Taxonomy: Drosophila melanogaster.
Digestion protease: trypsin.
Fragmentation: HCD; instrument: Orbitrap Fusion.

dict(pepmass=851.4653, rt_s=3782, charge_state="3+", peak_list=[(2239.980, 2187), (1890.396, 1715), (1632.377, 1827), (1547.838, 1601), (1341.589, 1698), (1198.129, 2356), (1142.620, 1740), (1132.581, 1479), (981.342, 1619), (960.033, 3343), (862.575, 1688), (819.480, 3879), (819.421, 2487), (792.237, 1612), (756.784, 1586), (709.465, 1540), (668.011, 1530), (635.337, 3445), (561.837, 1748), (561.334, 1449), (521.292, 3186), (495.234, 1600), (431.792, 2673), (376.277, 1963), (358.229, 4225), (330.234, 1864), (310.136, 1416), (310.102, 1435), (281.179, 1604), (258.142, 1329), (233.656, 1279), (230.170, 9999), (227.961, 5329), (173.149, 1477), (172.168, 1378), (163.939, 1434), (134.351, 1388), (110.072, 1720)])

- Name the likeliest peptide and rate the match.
  [TMT6plex]-QYNPSLAEAIDSGDK[TMT6plex]EK[TMT6plex]
Match confidence: 99%

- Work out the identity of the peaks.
  cleaved tag 230.170, a1 330.234, b1 358.229, y1 376.277, y3++ 431.792, b2 521.292, y6++ 561.334, y6++ isotope 561.837, b3 635.337, b5 819.421, y3 862.575, b8 1132.581